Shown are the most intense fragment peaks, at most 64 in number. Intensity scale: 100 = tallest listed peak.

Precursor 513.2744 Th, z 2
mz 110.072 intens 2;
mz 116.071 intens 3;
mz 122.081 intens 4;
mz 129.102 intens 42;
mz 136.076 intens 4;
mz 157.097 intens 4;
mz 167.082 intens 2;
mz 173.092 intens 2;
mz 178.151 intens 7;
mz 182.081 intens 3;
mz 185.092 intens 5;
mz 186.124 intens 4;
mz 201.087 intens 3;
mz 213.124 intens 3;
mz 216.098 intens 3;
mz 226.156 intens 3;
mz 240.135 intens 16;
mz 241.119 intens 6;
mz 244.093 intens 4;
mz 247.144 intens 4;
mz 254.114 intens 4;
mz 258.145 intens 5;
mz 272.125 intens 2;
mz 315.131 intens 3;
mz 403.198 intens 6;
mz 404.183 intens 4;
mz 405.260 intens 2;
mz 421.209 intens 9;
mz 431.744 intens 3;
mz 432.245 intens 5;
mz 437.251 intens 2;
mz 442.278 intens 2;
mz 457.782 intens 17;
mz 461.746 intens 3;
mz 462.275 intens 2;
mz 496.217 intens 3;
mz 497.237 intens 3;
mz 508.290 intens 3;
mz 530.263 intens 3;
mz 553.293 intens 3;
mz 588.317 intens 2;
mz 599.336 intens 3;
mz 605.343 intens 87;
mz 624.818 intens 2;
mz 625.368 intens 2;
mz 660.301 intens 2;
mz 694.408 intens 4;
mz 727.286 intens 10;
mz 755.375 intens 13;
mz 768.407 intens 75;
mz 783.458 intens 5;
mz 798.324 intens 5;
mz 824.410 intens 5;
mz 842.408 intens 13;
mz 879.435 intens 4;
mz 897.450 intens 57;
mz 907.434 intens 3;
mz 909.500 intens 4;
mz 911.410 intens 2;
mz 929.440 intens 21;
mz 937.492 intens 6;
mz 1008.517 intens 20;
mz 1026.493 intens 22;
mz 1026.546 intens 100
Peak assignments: 182.081 = y1, 437.251 = y3, 508.290 = y4, 605.343 = y5, 768.407 = y6, 897.450 = y7, 258.145 = b2, 421.209 = b3, 588.317 = y5-NH3, 879.435 = y7-H2O, 240.135 = b2-H2O, 241.119 = b2-NH3, 403.198 = b3-H2O, 404.183 = b3-NH3, 136.076 = Y immonium
Peptide candidates:
#1 KEYPAVRY - near certain
Mods: none
Calculated monoisotopic mass: 1024.5342 Da
Intensity explained: 42%
Bond coverage: 6 of 7
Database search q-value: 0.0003
From protein: Syntaxin-binding protein 1 (STXBP1, P61764)
Position in protein: 184-191
Order taken from the database: V6-R7

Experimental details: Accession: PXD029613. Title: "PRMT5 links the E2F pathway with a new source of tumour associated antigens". Organism(s): Homo sapiens. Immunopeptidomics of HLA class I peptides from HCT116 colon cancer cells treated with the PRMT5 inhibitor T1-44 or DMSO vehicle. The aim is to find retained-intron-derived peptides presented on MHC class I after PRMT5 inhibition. Experimental condition: strain: HCT116; material: colon cancer cells. No protease was used to prepare these peptides. Instrument of acquisition: Orbitrap Fusion Lumos.